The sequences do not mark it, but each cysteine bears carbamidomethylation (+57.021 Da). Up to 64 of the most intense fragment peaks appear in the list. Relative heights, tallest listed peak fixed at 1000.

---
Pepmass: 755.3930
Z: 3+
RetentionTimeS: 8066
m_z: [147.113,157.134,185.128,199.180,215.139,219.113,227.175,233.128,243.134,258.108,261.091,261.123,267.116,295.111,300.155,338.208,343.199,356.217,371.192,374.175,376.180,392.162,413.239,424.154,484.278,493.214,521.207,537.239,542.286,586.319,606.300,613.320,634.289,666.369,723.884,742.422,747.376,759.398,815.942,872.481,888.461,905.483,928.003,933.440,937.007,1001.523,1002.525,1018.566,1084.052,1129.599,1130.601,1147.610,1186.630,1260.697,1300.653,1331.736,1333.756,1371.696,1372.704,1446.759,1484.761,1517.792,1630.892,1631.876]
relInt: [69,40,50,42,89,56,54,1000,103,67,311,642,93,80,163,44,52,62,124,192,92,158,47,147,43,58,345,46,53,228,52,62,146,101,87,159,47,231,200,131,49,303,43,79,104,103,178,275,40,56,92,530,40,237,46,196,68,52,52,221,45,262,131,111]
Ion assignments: 147.113 is y1 | 376.180 is y3 | 586.319 is y5 | 742.422 is y6 | 905.483 is y7 | 1018.566 is y8 | 1147.610 is y9 | 1260.697 is y10 | 1331.736 is y11 | 666.369 is y11^2 | 1446.759 is y12 | 723.884 is y12^2 | 1517.792 is y13 | 759.398 is y13^2 | 1630.892 is y14 | 815.942 is y14^2 | 872.481 is y15^2 | 937.007 is y16^2 | 1002.525 is y17^2 | 1084.052 is y18^2 | 261.123 is b2 | 392.162 is b3 | 521.207 is b4 | 634.289 is b5 | 747.376 is b6 | 933.440 is b8 | 888.461 is b15^2 | 1129.599 is y9-18 | 928.003 is y16-18^2 | 233.128 is a2 | 493.214 is a4 | 606.300 is a5 | 157.134 is internal LA-28 | 185.128 is internal LA | 199.180 is internal IL-28 | 215.139 is internal EI-28 | 227.175 is internal IL | 243.134 is internal EI | 258.108 is internal ADA | 261.091 is internal ME | 267.116 is internal YM-28 | 295.111 is internal YM | 300.155 is internal LAD | 338.208 is internal EIL-18 | 356.217 is internal EIL | 371.192 is internal LADA | 374.175 is internal MEI | 413.239 is internal ILAD | 424.154 is internal YME | 537.239 is internal YMEI
Hits:
- PYMEILADAIELYRPLNDK (prob. 0.99)
PTMs: none; Monoisotopic mass: 2263.1559 Da; Error: +0.6 ppm; Share of listed intensity explained: 90%; Cleavages seen: 17 of 18; Taxon: Bdellovibrio bacteriovorus; Measured neutral mass: 2263.157 Da; Stretches of unproven order: N17-D18

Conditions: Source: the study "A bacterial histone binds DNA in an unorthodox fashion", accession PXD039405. Experimental condition: organism: Bdellovibrio bacteriovorus; material: cells; extract: whole cell extract; method: Q Exactive, HCD, 120 min gradient. Enzyme: trypsin. The fragments were produced by HCD.